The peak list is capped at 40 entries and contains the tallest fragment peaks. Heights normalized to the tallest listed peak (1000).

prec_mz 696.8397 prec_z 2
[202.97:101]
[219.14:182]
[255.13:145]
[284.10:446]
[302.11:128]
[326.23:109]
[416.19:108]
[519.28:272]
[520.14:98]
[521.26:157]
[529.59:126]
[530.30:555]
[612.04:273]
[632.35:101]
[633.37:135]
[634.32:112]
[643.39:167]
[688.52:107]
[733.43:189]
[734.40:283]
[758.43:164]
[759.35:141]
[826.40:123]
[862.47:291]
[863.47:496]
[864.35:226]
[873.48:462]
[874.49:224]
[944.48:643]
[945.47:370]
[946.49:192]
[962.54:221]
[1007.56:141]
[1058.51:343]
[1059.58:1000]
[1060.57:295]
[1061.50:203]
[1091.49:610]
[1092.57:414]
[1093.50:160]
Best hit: DSVFADDNIQLR
Confidence: confident, 99%
Modifications: none
Formula: C59H93N17O22
Theoretical neutral mass: 1391.6681 Da
Precursor mass error: -2.3 ppm
Intensity explained: 39%
Cleavages seen: 8 of 11
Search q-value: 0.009
Observed mass: 1391.665 Da
Order not shown by the fragments: D1-S2, Q10-R12
Fragment annotation:
| m/z | ion |
|---|---|
| 202.97 | b(2) |
| 284.10 | b(3)-H2O |
| 302.11 | b(3) |
| 416.19 | y(3) |
| 643.39 | y(5) |
| 758.43 | y(6) |
| 864.35 | b(8) |
| 873.48 | y(7) |
| 874.49 | y(7) isotope |
| 944.48 | y(8) |
| 945.47 | y(8) isotope |
| 1091.49 | y(9) |
| 1092.57 | y(9) isotope |

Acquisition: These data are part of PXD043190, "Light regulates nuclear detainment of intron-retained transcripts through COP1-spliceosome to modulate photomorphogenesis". Organism(s): Arabidopsis thaliana. Experimental condition: genotype: DCS6 overexpression (YFP tag); treatment: immunoprecipitation bait DCS6 (YFP tag). For digestion, trypsin was used. Acquisition: HCD on Orbitrap Fusion. MS2 resolution: low (0.5 m/z tolerance).